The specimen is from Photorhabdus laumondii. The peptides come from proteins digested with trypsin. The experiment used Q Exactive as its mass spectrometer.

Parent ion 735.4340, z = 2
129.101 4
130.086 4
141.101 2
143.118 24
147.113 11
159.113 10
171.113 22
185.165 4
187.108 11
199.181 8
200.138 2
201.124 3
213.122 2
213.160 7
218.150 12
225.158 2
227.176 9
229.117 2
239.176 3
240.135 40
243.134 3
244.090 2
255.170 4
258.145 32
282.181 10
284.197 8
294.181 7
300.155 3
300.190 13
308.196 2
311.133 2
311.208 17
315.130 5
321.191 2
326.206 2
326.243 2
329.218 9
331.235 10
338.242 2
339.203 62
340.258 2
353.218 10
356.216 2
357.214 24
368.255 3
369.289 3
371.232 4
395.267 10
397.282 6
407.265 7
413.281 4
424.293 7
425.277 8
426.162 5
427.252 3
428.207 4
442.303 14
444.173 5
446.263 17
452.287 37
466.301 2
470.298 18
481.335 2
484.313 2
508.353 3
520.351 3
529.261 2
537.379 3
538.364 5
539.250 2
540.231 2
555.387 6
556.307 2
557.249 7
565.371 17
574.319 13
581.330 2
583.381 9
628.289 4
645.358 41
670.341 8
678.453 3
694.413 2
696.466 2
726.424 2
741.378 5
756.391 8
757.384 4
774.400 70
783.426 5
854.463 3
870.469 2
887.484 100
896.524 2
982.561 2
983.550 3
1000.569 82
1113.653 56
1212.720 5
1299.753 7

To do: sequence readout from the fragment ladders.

A precursor at m/z 735.4340 with charge 2+ means a neutral mass of 1468.853 Da.

Take water plus a proton (19.018) as the start and read the y series from the C-terminus:
y1 147.113: +128.095 = K
y2 218.150: +71.037 = A
y3 331.235: +113.085 = L/I
y4 446.263: +115.028 = D
y5 574.319: +128.056 = Q
y6 645.358: +71.039 = A
y7 774.400: +129.042 = E
y8 887.484: +113.084 = L/I
y9 1000.569: +113.085 = L/I
y10 1113.653: +113.084 = L/I
y11 1212.720: +99.067 = V
y12 1299.753: +87.033 = S
From the last y ion up to MH+: 170.11 = perhaps A + V, or G + L/I (order unknown)

The b series is read from the N-terminus and starts from a proton (1.007):
b2 171.113: +170.106 = perhaps A + V, or G + L/I (order unknown)
b3 258.145: +87.032 = S
b4 357.214: +99.069 = V
b5 470.298: +113.084 = L/I
b6 583.381: +113.083 = L/I
b7 696.466: +113.085 = L/I

So far the sequence reads {170.106}SVLLLEAQDLAK, with masses in place of the unread parts. Leu and Ile weigh the same, so both are written L.

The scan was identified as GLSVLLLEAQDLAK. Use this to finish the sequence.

The gap of 170.106 is GL, calculated 170.106.
The whole peptide comes to 1468.850 Da, against 1468.853 measured.

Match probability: 99%
Fragment annotation: 147.113 = y1; 218.150 = y2; 331.235 = y3; 446.263 = y4; 574.319 = y5; 645.358 = y6; 774.400 = y7; 887.484 = y8; 1000.569 = y9; 1113.653 = y10; 1212.720 = y11; 1299.753 = y12; 171.113 = b2; 258.145 = b3; 357.214 = b4; 470.298 = b5; 583.381 = b6; 696.466 = b7; 129.101 = y1-H2O; 130.086 = y1-NH3; 200.138 = y2-H2O; 201.124 = y2-NH3; 556.307 = y5-H2O; 756.391 = y7-H2O; 982.561 = y9-H2O; 983.550 = y9-NH3; 240.135 = b3-H2O; 339.203 = b4-H2O; 452.287 = b5-H2O; 565.371 = b6-H2O; 678.453 = b7-H2O; 143.118 = a2; 329.218 = a4; 442.303 = a5; 555.387 = a6; 726.424 = precursor-H2O++; 159.113 = int. SV-CO; 185.165 = int. VL-CO; 187.108 = int. SV; 199.181 = int. LL-CO; 213.160 = int. VL; 227.176 = int. LL; 229.117 = int. DL; 243.134 = int. LE; 244.090 = int. QD; 282.181 = int. LSV-H2O; 300.155 = int. DLA; 300.190 = int. LSV; 315.130 = int. AQD; 326.243 = int. VLL; 340.258 = int. LLL; 356.216 = int. LLE; 413.281 = int. LSVL; 427.252 = int. LLEA; 444.173 = int. EAQD; 757.384 = y7-H2O isotope